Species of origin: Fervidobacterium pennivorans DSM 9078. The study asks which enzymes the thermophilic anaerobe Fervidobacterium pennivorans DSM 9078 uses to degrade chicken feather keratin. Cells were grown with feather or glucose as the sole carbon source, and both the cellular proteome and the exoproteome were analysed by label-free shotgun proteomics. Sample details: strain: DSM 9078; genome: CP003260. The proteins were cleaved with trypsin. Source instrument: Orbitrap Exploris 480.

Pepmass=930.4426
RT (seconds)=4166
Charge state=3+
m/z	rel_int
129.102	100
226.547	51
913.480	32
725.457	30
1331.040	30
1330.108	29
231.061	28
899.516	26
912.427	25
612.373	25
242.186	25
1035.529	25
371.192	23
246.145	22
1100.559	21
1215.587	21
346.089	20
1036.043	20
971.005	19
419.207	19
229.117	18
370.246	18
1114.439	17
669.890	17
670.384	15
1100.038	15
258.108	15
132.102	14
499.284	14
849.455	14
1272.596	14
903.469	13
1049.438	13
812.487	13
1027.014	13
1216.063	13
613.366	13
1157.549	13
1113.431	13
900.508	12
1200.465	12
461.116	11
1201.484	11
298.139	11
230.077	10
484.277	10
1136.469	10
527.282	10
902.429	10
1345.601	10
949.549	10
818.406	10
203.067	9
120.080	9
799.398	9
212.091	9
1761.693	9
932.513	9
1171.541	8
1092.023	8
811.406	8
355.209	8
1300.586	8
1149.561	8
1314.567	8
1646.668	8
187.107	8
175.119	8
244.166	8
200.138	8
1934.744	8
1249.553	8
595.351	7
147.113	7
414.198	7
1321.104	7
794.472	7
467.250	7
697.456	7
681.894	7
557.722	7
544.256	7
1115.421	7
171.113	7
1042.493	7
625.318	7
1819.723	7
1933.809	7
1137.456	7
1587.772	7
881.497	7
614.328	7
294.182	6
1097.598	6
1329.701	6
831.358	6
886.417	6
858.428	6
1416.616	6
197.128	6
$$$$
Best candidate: LKQELLSSPVSRPFDENEEDDDNL, 0.99
Modifications: none; Chemical formula: C118H185N31O47; Calculated monoisotopic mass: 2788.3039 Da; Precursor error: +0.7 ppm; Share of listed intensity explained: 34%; Backbone bonds with an ion: 15 of 23; From protein: Helicase, type I site-specific restriction-modification system restriction subunit (Ferpe_0569, H9UB10); Protein positions: 417-440; Protein's organism: Fervidobacterium pennivorans; Precursor neutral mass: 2788.306 Da; Cleavage: one end was not made by the enzyme; Residues the ladder does not order: L1-K2, P9-R12, P13-D15, E16-N17
Interpreted peaks:
120.080: F immonium
132.102: y1
229.117: y2-NH3
242.186: b2
246.145: y2
346.089: internal-DDD
370.246: b3
371.192: internal-QEL
484.277: internal-QELL
499.284: b4
595.351: b5-NH3
612.373: b5
669.890: b12++
697.456: a6
725.457: b6
794.472: b7-H2O
812.487: b7
849.455: b15++
881.497: b8-H2O
899.516: b8
971.005: b17++
1027.014: b18-NH3++
1035.529: b18++
1100.038: b19++
1157.549: b20++
1272.596: b22++
1321.104: b23-NH3++
1330.108: y23-NH3++